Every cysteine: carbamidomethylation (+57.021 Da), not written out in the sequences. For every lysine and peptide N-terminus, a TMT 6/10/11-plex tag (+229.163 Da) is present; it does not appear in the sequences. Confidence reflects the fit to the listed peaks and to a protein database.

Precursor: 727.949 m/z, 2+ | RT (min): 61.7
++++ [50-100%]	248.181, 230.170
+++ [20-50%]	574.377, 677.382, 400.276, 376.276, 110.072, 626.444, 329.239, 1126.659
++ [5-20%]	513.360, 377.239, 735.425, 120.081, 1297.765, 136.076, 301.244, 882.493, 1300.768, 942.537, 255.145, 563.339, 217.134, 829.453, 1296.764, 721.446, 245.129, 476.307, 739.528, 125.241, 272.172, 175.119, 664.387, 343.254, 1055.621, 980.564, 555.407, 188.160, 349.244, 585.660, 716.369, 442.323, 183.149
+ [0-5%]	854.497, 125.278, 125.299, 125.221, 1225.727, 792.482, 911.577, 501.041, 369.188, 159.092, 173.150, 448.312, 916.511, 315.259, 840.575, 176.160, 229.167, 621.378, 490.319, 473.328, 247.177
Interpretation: VAIILTASANPR - 0.99
Chemical formula: C62[13C]4H116N17[15N]O18
Theoretical neutral mass: 1453.8820 Da
Cleavages seen: 8 of 11
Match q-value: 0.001
Observed mass: 1453.883 Da
Residues the ladder does not order: A7-N10
Peaks accounted for: 230.170 -> intact tag, 400.276 -> b2, 626.444 -> b4, 329.239 -> b1, 1126.659 -> y11, 513.360 -> b3, 301.244 -> a1, 942.537 -> y9, 255.145 -> y2-NH3, 829.453 -> y8, 739.528 -> b5, 272.172 -> y2, 175.119 -> y1, 1055.621 -> y10, 716.369 -> y7, 369.188 -> y3-NH3, 840.575 -> b6
Likely also present: FVSTAFPTK (2+), giving 376.276 -> y1, 476.307 -> b2, 563.339 -> b3, 574.377 -> y3, 664.387 -> b4, 721.446 -> y4, 735.425 -> b5, 792.482 -> y5, 882.493 -> b6, 980.564 -> y7

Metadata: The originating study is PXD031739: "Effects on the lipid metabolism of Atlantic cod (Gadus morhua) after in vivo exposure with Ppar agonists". The origin of the sample is Gadus morhua. The sample: material: liver. Protease: trypsin. Note that the data were acquired on Q Exactive with HCD fragmentation.